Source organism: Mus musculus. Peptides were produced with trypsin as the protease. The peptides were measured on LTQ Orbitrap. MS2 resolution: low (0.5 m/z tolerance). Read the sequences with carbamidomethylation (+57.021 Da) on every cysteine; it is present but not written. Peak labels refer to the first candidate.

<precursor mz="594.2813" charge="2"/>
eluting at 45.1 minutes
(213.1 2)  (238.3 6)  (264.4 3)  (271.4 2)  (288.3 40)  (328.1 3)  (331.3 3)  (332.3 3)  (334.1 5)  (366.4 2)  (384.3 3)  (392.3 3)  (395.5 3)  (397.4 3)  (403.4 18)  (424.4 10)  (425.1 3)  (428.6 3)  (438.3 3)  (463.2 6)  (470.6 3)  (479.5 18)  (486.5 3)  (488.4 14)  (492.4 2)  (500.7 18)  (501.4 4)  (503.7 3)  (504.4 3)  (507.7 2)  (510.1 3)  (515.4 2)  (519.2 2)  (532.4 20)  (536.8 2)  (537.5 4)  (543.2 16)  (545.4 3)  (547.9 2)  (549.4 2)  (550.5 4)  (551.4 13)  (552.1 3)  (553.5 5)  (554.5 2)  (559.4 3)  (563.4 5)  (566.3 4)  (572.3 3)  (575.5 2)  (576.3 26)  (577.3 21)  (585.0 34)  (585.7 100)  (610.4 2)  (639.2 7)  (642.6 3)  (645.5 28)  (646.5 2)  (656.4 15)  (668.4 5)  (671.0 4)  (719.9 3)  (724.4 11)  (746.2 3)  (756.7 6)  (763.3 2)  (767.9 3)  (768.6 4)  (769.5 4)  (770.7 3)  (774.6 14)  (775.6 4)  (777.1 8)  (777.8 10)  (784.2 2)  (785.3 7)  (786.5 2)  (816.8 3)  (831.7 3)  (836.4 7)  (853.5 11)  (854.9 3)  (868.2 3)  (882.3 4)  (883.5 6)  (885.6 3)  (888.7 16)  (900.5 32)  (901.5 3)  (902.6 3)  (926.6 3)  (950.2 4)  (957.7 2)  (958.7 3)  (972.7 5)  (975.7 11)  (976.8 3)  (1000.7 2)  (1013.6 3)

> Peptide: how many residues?
10 residues long.

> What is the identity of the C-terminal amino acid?
It is arginine (R).

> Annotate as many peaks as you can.
213.1 (b2), 288.3 (y2), 403.4 (y3), 479.5 (y8-H2O²⁺), 488.4 (y8²⁺), 532.4 (y4), 543.2 (b5), 585.7 (prec-H2O²⁺), 645.5 (y5), 646.5 (y5 13C), 656.4 (b6), 774.6 (y6), 775.6 (y6 13C), 883.5 (b8-NH3), 888.7 (y7), 900.5 (b8), 901.5 (b8 13C), 975.7 (y8), 976.8 (y8 13C), 1013.6 (b9)

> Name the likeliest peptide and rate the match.
#1 DPSNELEDLR: confident

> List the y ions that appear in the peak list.
y2, y3, y4, y5, y6, y7 and y8.